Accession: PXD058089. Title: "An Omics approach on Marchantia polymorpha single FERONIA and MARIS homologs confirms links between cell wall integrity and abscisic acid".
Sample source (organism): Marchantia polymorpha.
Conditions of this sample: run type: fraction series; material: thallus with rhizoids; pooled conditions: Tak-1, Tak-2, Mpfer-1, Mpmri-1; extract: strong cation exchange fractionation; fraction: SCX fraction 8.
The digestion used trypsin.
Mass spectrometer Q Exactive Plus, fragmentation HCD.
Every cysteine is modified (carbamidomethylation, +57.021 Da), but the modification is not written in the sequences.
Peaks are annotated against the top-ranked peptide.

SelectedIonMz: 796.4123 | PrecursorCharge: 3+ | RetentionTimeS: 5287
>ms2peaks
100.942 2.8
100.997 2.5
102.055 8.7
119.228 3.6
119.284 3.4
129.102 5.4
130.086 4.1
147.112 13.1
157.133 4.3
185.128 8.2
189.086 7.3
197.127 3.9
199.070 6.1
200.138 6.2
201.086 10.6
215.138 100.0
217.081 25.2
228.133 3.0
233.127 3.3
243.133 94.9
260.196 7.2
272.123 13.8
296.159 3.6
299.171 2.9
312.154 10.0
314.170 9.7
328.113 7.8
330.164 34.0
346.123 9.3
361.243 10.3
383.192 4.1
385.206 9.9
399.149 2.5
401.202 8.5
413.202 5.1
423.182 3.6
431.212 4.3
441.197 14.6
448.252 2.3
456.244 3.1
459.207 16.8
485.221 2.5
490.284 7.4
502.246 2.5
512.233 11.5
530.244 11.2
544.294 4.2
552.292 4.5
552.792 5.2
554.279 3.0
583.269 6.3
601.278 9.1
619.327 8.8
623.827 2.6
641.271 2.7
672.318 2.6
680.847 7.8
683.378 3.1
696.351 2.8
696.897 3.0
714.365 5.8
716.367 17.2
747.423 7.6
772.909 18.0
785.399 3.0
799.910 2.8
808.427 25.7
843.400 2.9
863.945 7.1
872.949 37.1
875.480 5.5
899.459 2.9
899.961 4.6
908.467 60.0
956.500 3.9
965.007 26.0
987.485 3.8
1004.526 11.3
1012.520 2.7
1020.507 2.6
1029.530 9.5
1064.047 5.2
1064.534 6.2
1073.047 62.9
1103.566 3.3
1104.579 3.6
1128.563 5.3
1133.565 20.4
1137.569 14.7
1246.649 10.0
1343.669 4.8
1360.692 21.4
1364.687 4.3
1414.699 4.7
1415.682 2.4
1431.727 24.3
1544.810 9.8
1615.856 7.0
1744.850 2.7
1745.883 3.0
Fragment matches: 147.112 -> y1 +K, 260.196 -> y2 +L, 361.243 -> y3 +T, 490.284 -> y4 +E, 619.327 -> y5 +E, 747.423 -> y6 +K, 875.480 -> y7 +Q, 1004.526 -> y8 +E, 1133.565 -> y9 +E, 1246.649 -> y10 +L, 623.827 -> y10^2, 1360.692 -> y11 +N, 680.847 -> y11^2, 1431.727 -> y12 +A, 716.367 -> y12^2, 1544.810 -> y13 +L, 772.909 -> y13^2, 1615.856 -> y14 +A, 808.427 -> y14^2, 872.949 -> y15^2 +E, 908.467 -> y16^2 +A, 965.007 -> y17^2 +L, 1029.530 -> y18^2 +E, 1073.047 -> y19^2 +S, 1137.569 -> y20^2 +E, 243.133 -> b2 +IE, 330.164 -> b3 +S, 459.207 -> b4 +E, 843.400 -> b8, 129.102 -> y1-18, 130.086 -> y1-17, 1343.669 -> y11-17, 1414.699 -> y12-17, 799.910 -> y14-17^2, 863.945 -> y15-18^2, 899.459 -> y16-18^2, 899.961 -> y16-17^2, 1064.047 -> y19-18^2, 1128.563 -> y20-18^2, 312.154 -> b3-18, 441.197 -> b4-18, 554.279 -> b5-18, 215.138 -> a2, 431.212 -> a4, 157.133 -> LA-28 internal, 185.128 -> LA internal, 189.086 -> ES-28 internal, 199.070 -> ES-18 internal, 200.138 -> NL-28 internal, 201.086 -> AE internal, 217.081 -> ES internal, 228.133 -> NL internal, 272.123 -> AEA internal, 296.159 -> ELA-18 internal, 299.171 -> LAN internal, 314.170 -> ELA internal, 328.113 -> ESE-18 internal, 346.123 -> ESE internal, 385.206 -> LAEA internal, 401.202 -> SELA internal, 102.055 -> imm(E)
Putative peptide: IESELAEALANLEEQKEETLK
Posterior probability: 0.99
Formula: C102H171N25O40
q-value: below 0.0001
Observed mass: 2386.215 Da
Residues whose order the peaks leave open: none